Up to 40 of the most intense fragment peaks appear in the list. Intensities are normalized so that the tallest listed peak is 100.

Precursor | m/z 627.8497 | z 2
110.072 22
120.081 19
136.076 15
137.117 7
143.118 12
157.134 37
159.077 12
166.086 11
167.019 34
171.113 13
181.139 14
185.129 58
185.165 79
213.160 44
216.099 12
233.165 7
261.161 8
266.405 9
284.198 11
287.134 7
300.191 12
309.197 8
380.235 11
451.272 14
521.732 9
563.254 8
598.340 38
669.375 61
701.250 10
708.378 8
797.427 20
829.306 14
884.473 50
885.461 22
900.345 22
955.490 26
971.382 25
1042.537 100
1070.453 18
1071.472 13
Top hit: VLSASQAFAAQR[Label:13C(6)]
Probability: 99%
Other candidates: nothing close
Formula: C48[13C]6H89N17O17 | Share of listed intensity explained: 57% | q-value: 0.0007 | Protein match: 1-acyl-sn-glycerol-3-phosphate acyltransferase epsilon (AGPAT5, Q9NUQ2) | Protein's organism: Homo sapiens | Observed mass: 1253.685 Da | Order not shown by the fragments: V1-L2
Assigned peaks: 120.081 imm(F); 159.077 int(SA); 181.139 y1; 185.165 a2; 213.160 b2; 216.099 int(SQ); 287.134 int(ASQ); 300.191 b3; 309.197 y2; 380.235 y3; 451.272 y4; 598.340 y5; 669.375 y6; 797.427 y7; 884.473 y8; 955.490 y9; 1042.537 y10

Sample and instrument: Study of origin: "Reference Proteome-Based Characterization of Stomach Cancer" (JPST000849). Sampled organism(s): Homo sapiens. Recorded for this sample: strain: SNU-1; material: cells; health: stomach cancer; fraction: fraction 7. Digestion: trypsin. Instrument used: Q Exactive. Fragmentation used: HCD.